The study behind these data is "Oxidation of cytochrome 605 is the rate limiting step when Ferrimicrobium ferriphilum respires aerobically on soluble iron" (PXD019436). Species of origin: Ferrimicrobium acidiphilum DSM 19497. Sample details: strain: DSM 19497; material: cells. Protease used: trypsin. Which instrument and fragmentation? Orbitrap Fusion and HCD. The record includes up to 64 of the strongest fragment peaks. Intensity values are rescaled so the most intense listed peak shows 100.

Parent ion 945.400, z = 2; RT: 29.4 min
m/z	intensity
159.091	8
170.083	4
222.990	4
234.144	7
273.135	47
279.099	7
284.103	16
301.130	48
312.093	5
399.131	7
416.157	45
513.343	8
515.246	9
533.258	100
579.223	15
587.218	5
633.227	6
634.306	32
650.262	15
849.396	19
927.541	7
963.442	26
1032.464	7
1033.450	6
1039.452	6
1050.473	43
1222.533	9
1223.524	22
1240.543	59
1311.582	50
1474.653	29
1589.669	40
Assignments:
234.144: y2 +SK
533.258: y5 +PSD
634.306: y6 +T
849.396: y8 +SQ
963.442: y9 +N
1050.473: y10 +S
1240.543: y11 +W(+3.99)
1311.582: y12 +A
1474.653: y13 +Y
1589.669: y14 +D
301.130: b2 +NW
416.157: b3 +D
579.223: b4 +Y
650.262: b5 +A
515.246: y5-H2O
1032.464: y10-H2O
1033.450: y10-NH3
1222.533: y11-H2O
1223.524: y11-NH3
284.103: b2-NH3
399.131: b3-NH3
633.227: b5-NH3
273.135: a2
279.099: int DY
159.091: imm. W
ID: NWDYAW(+3.99)SNSQTPSDSK (very likely)
Modified residues: oxidation to kynurenine on W6
Monoisotopic mass: 1888.7864 Da
Explained intensity: 95%
Backbone bonds with an ion: 10 of 15
Organism: Ferrimicrobium acidiphilum
Neutral mass: 1888.785 Da
Stretches of unproven order: N1-W2, S9-Q10, P12-D14, S15-K16